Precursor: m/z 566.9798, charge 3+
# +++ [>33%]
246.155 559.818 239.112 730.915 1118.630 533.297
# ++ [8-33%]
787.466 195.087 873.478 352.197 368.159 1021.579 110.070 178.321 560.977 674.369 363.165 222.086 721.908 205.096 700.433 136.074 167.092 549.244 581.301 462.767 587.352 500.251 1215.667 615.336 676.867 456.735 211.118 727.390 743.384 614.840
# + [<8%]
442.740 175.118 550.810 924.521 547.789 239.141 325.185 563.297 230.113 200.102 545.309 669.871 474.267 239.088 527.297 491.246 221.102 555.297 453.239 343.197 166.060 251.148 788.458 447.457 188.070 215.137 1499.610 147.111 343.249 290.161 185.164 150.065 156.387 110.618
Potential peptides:
#1 THLTQPPHSIILDAR, 99%
Mods: none
Monoisotopic mass: 1697.9213 Da
Backbone bonds with an ion: 14 of 14
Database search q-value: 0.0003
Fragment matches: y1 = 175.12; y2 = 246.16; y4 = 474.27; y5 = 587.35; y6 = 700.43; y7 = 787.47; y8 = 924.52; y8²⁺ = 462.77; y9 = 1021.58; y10 = 1118.63; y10²⁺ = 559.82; y12²⁺ = 674.37; y13²⁺ = 730.92; y14³⁺ = 533.30; b2 = 239.11; b3 = 352.20; b4 = 453.24; b5 = 581.30; b8²⁺ = 456.74; b9²⁺ = 500.25; b12²⁺ = 669.87; b13²⁺ = 727.39; y10-H2O²⁺ = 550.81; y11-H2O²⁺ = 614.84; y11-NH3²⁺ = 615.34; y13-H2O²⁺ = 721.91; b2-H2O = 221.10; b5-H2O = 563.30; b9-H2O²⁺ = 491.25; b10-H2O²⁺ = 547.79; a2 = 211.12; prec-H2O³⁺ = 560.98; int LT = 215.14; int TQ = 230.11; int HL = 251.15; int LTQ-H2O = 325.19; int LTQ = 343.20; imm(H) = 110.07

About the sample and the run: The study's record names Yarrowia lipolytica and Rhodotorula toruloides. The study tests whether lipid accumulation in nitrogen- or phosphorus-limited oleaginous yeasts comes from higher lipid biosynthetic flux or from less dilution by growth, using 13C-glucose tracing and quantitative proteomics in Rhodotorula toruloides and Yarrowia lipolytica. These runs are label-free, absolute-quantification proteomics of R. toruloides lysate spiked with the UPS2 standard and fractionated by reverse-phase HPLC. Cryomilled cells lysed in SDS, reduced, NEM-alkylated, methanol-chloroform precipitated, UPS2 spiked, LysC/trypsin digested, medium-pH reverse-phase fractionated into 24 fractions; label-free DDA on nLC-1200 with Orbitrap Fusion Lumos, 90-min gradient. Proteins were digested with trypsin. Fragmented by HCD.